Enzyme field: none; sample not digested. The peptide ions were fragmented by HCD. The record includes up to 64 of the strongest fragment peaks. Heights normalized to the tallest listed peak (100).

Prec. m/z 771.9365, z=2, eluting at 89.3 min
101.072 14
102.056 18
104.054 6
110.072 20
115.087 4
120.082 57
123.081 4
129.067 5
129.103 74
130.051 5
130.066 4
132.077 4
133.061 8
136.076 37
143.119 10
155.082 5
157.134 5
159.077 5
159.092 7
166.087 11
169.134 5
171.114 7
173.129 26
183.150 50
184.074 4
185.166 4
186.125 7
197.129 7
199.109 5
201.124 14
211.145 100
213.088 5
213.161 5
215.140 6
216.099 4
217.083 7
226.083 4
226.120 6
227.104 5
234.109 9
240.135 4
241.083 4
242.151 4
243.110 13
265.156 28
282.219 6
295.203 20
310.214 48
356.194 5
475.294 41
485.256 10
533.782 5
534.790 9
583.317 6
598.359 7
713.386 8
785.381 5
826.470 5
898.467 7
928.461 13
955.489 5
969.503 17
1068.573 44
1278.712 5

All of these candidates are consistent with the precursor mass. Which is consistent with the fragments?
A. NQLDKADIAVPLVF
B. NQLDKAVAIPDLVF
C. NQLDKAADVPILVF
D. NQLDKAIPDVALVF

A, NQLDKADIAVPLVF. The b and y ion matches total 13 for A, 6 for B, 7 for C and 6 for D.

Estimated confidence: confident, 99%
Fragment matches: imm Q 101.072 | imm F 120.082 | y1 166.087 | b2-NH3 226.083 | b2 243.110 | y2 265.156 | int. VPL 310.214 | b3 356.194 | y4 475.294 | b9^2 485.256 | b10^2 534.790 | b11^2 583.317 | b7 785.381 | b8 898.467 | b9 969.503 | b10 1068.573 | b12 1278.712